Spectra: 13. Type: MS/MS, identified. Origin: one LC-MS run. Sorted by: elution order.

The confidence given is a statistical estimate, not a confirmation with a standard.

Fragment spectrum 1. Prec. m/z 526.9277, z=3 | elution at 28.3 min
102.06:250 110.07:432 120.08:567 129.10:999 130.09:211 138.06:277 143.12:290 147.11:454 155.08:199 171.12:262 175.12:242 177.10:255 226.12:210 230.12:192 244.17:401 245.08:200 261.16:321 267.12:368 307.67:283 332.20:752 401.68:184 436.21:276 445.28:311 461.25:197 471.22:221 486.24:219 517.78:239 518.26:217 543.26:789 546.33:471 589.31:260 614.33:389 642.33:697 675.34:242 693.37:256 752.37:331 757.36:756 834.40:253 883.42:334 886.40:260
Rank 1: AREEGVDEM[Oxidation]TIANK
Estimated probability: 0.99
Alternatives: n/a
Modifications: oxidation on M9
Elemental formula: C63H107N19O26S
Error: +16.3 ppm
Explained intensity: 52%
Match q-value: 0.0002
Ions assigned: 129.10: y1-H2O, 543.26: b5, 757.36: b7, 332.20: y3, 642.33: b6, 546.33: y5, 147.11: y1, 614.33: a6, 261.16: y2, 445.28: y4, 886.40: b8, 693.37: y6, 102.06: E immonium, 486.24: b4, 130.09: y1-NH3, 245.08: int. DE

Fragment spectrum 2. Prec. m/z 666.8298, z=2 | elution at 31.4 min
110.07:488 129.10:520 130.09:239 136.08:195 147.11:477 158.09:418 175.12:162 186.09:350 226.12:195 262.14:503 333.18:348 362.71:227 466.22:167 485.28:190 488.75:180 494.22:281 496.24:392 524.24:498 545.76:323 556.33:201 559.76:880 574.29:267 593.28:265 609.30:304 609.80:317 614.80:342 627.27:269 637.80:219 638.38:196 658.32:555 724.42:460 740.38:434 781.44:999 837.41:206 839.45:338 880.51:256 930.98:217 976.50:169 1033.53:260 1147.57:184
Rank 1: NANGHVIMYADK
Estimated probability: 0.99
Alternatives: n/a
Modifications: none
Elemental formula: C57H89N17O18S
Error: +11.9 ppm
Explained intensity: 58%
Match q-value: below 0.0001
Ions assigned: 658.32: precursor-NH3²⁺, 129.10: y1-H2O, 262.14: y2, 110.07: H immonium, 147.11: y1, 740.38: y6, 158.09: a2, 496.24: y4, 186.09: b2, 333.18: y3, 839.45: y7, 609.80: y11²⁺, 494.22: b5, 627.27: y5, 574.29: y10²⁺, 593.28: b6, 1033.53: y9, 130.09: y1-NH3, 837.41: b8, 136.08: Y immonium, 1147.57: y10, 488.75: y8²⁺, 976.50: y8, 466.22: a5

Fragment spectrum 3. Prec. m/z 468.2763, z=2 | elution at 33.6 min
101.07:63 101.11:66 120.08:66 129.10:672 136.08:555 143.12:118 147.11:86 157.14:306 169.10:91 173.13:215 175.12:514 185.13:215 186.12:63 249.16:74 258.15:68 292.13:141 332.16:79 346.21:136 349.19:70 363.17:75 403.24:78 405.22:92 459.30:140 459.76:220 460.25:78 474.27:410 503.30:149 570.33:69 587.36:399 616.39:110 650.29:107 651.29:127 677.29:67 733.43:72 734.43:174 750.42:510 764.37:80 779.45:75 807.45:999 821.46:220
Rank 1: KGYLAIDR
Estimated probability: 0.99
Alternatives: n/a
Modifications: none
Elemental formula: C42H70N12O12
Error: +15.4 ppm
Explained intensity: 60%
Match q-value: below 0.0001
Ions assigned: 807.45: y7, 136.08: Y immonium, 175.12: y1, 750.42: y6, 474.27: y4, 587.36: y5, 157.14: int. LA-CO, 459.76: precursor-NH3²⁺, 185.13: int. LA, 405.22: int. GYLA, 169.10: b2-NH3, 332.16: b3-NH3, 403.24: y3, 349.19: b3, 570.33: y5-NH3, 101.11: a1, 186.12: b2

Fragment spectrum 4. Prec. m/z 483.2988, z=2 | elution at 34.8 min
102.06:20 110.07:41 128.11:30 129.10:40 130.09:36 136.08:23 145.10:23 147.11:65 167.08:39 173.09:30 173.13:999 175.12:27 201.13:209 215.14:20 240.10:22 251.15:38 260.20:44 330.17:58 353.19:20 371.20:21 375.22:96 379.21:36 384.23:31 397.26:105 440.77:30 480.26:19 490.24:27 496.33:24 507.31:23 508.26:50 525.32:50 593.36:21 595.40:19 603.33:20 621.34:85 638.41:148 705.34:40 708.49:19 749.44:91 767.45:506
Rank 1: EQIVHVLK
Estimated probability: 0.85
Alternatives: EQIVVHLK (0.05)
Two adjacent residues could be the other way round.
Modifications: none
Elemental formula: C44H76N12O12
Error: +12.9 ppm
Explained intensity: 11%
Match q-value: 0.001
Organism: Leuconostoc gelidum
Ions assigned for the first candidate: 147.11: y1, 260.20: y2, 110.07: H immonium, 129.10: y1-H2O, 130.09: y1-NH3, 496.33: y4, 240.10: b2-H2O, 102.06: a1, 353.19: b3-H2O, 708.49: y6, 595.40: y5
Likely interfering peptide: SIELQHLK (2+, m/z 484.29): 201.13: b2, 330.17: b3, 397.26: y3, 525.32: y4, 638.41: y5, 767.45: y6

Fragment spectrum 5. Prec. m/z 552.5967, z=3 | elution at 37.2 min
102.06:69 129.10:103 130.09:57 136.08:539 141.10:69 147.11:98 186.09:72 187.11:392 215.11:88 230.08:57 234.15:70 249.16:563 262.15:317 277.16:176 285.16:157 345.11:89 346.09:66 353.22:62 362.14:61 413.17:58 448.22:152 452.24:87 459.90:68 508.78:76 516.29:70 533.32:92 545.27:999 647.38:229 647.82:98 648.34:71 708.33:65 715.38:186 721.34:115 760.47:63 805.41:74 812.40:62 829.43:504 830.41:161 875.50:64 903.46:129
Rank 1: DVM[Oxidation]YDIPSRDDVSK
Estimated probability: 0.90
Alternatives: n/a
Modifications: oxidation on M3
Elemental formula: C69H110N18O27S
Error: +10.5 ppm
Explained intensity: 29%
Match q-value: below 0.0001
Ions assigned: 136.08: Y immonium, 187.11: a2, 903.46: y8, 721.34: y12²⁺, 129.10: y1-H2O, 147.11: y1, 647.82: y11²⁺, 215.11: b2, 452.24: y8²⁺, 508.78: y9²⁺, 234.15: y2, 362.14: b3, 130.09: y1-NH3
Likely interfering peptide: YLNGIPADSR (2+, m/z 553.30): 262.15: y2, 277.16: b2, 448.22: b4, 545.27: y5, 715.38: y7, 829.43: y8

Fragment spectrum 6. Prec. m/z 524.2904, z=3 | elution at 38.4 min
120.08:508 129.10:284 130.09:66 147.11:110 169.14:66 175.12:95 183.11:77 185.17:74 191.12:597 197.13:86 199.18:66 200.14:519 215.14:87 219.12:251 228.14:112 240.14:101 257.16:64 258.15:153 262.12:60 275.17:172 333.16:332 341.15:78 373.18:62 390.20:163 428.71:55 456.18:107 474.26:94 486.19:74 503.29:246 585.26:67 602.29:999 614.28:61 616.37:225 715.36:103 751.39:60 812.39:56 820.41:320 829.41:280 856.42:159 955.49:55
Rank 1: IEKPDTGDVLIDQK
Estimated probability: 0.90
Alternatives: n/a
Modifications: none
Elemental formula: C68H115N17O25
Error: +15.5 ppm
Explained intensity: 29%
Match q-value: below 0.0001
Ions assigned: 129.10: y1-H2O, 503.29: y4, 616.37: y5, 275.17: y2, 390.20: y3, 856.42: b8, 258.15: y2-NH3, 147.11: y1, 215.14: a2, 486.19: int. PDTGD, 585.26: int. PDTGDV, 130.09: y1-NH3, 257.16: y2-H2O, 373.18: y3-NH3, 955.49: b9, 428.71: b8²⁺

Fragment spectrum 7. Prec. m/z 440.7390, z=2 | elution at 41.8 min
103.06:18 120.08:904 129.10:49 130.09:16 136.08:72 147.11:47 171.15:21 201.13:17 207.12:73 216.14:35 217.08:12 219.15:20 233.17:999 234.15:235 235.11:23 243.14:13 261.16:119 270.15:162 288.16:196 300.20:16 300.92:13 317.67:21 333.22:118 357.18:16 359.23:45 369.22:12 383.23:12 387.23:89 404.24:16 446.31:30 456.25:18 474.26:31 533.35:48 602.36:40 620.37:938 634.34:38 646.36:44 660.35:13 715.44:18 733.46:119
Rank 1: AYIEAWK
Estimated probability: 0.90
Alternatives: n/a
Modifications: none
Elemental formula: C43H61N9O11
Error: +16.3 ppm
Explained intensity: 7%
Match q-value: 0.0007
Ions assigned: 207.12: a2, 136.08: Y immonium, 129.10: y1-H2O, 147.11: y1, 646.36: y5, 235.11: b2, 404.24: y3, 130.09: y1-NH3

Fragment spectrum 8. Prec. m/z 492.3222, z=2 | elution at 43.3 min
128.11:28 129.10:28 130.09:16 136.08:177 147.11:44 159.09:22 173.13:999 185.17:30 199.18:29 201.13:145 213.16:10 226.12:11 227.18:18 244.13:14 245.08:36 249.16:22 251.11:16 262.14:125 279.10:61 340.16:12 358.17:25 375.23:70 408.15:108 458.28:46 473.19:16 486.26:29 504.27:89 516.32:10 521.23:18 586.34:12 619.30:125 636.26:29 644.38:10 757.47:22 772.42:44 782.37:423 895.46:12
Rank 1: LLLQAGIQK
Estimated probability: 0.90
Alternatives: n/a
Modifications: none
Elemental formula: C45H82N12O12
Error: +12.5 ppm
Explained intensity: 6%
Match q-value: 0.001
Ions assigned: 147.11: y1, 199.18: a2, 129.10: y1-H2O, 757.47: y7, 227.18: b2, 130.09: y1-NH3, 644.38: y6, 516.32: y5
Likely interfering peptide: SLYDELDK (2+, m/z 491.75): 201.13: b2, 262.14: y2, 375.23: y3, 504.27: y4, 619.30: y5, 782.37: y6, 895.46: y7

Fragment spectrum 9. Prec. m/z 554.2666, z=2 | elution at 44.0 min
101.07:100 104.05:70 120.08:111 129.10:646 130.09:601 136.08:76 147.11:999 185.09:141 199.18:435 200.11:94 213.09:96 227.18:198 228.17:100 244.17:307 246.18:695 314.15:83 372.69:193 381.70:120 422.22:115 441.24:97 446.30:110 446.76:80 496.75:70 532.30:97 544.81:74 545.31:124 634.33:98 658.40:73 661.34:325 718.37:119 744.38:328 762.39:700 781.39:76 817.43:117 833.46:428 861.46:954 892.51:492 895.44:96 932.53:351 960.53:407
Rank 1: DPNFDQFPK
Estimated probability: 0.99
Alternatives: n/a
Modifications: none
Elemental formula: C51H70N12O16
Error: +13.9 ppm
Explained intensity: 32%
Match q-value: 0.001
Ions assigned: 147.11: y1, 129.10: y1-H2O, 130.09: y1-NH3, 244.17: y2, 185.09: a2, 120.08: F immonium, 101.07: Q immonium, 634.33: y5, 213.09: b2, 895.44: y7, 781.39: y6, 496.75: y8²⁺
Likely interfering peptide: RDLFETVVK (2+, m/z 553.82): 246.18: y2, 446.30: y4, 532.30: b4, 661.34: b5, 762.39: b6, 861.46: b7, 960.53: b8

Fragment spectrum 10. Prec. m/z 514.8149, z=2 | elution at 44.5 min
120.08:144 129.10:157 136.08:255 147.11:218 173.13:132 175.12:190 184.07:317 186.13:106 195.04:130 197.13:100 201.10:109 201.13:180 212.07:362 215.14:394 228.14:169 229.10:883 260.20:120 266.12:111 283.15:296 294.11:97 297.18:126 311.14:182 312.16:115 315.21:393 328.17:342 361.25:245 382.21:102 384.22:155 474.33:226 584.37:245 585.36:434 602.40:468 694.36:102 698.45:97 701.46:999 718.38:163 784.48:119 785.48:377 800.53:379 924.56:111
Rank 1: NNVVQLTLK
Estimated probability: 0.99
Alternatives: n/a
Modifications: none
Elemental formula: C45H81N13O14
Error: +12.3 ppm
Explained intensity: 59%
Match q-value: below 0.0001
Ions assigned: 701.46: y6, 229.10: b2, 602.40: y5, 585.36: y5-NH3, 215.14: int. LT, 800.53: y7, 212.07: b2-NH3, 328.17: b3, 361.25: y3, 474.33: y4, 147.11: y1, 311.14: b3-NH3, 228.14: int. VQ, 129.10: y1-H2O, 260.20: y2, 201.10: a2, 197.13: int. LT-H2O

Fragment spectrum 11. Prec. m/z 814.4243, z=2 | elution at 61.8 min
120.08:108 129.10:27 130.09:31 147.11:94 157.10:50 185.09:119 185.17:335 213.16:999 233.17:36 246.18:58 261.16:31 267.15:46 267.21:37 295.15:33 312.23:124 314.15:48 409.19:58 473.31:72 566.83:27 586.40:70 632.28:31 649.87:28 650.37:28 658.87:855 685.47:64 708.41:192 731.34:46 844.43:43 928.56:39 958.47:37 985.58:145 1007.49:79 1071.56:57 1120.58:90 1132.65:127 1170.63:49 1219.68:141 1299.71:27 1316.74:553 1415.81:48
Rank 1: FFNVLDEEAGLAFR
Estimated probability: 0.90
Alternatives: n/a
Modifications: none
Elemental formula: C76H110N18O22
Error: +18.3 ppm
Explained intensity: 8%
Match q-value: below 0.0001
Ions assigned: 120.08: F immonium, 1120.58: y10, 1007.49: y9, 409.19: b3, 267.15: a2, 295.15: b2

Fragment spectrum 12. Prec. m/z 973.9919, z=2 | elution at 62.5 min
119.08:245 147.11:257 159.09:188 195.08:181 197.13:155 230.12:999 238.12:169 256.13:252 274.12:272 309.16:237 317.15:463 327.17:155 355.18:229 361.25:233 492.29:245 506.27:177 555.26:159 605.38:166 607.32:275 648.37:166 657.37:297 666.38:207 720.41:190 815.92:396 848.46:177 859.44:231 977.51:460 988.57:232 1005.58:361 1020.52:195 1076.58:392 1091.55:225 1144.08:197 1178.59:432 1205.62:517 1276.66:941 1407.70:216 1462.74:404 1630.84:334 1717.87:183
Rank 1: TQSPAWAEVEQDIMTLK
Estimated probability: 0.99
Alternatives: n/a
Modifications: none
Elemental formula: C85H135N21O29S
Error: +12.2 ppm
Explained intensity: 64%
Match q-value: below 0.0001
Organism: Leuconostoc gasicomitatum
Ions assigned: 230.12: b2, 1276.66: y11, 1205.62: y10, 317.15: b3, 977.51: y8, 1462.74: y12, 815.92: y14²⁺, 1076.58: y9, 1630.84: y14, 147.11: y1, 256.13: int. SPA, 492.29: y4, 361.25: y3, 859.44: y15²⁺, 355.18: int. PAW, 720.41: y6, 159.09: W immonium, 1717.87: y15, 848.46: y7, 238.12: int. SPA-H2O, 605.38: y5, 555.26: int. PAWAE

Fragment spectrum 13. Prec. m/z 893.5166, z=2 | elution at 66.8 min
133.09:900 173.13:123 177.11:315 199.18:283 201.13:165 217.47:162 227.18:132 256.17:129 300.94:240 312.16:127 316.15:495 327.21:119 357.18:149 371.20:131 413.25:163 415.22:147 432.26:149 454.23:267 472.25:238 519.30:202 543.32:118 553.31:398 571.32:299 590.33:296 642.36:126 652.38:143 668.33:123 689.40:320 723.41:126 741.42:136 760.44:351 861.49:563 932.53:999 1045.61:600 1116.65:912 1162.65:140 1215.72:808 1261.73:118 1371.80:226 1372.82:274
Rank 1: SLDVGVVAIATAVASGSIR
Estimated probability: 0.99
Alternatives: n/a
Modifications: none
Elemental formula: C77H136N22O26
Error: +10.7 ppm
Explained intensity: 72%
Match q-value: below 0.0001
Ions assigned: 932.53: y10, 1116.65: y12, 1215.72: y13, 1045.61: y11, 861.49: y9, 316.15: b3, 553.31: b6-H2O, 760.44: y8, 689.40: y7, 571.32: b6, 590.33: y6, 454.23: b5-H2O, 472.25: b5, 1371.80: y15, 519.30: y5, 201.13: b2, 432.26: y4, 415.22: b4, 652.38: b7-H2O, 741.42: b8, 371.20: int. DVGV, 256.17: int. VGV, 723.41: b8-H2O, 173.13: a2, 327.21: int. GVVA, 543.32: a6

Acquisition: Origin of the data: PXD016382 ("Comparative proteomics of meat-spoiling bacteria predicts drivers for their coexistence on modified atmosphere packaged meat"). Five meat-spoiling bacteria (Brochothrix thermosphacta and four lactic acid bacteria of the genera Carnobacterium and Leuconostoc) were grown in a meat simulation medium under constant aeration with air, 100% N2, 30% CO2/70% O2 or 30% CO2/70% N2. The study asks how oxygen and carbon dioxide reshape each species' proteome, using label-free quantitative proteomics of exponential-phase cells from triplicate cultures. Recorded for this sample: material: bacterial cells; medium: meat simulation medium; time: exponential growth phase. Cleaved with trypsin. MS instrument: Q Exactive HF-X | fragmentation: HCD.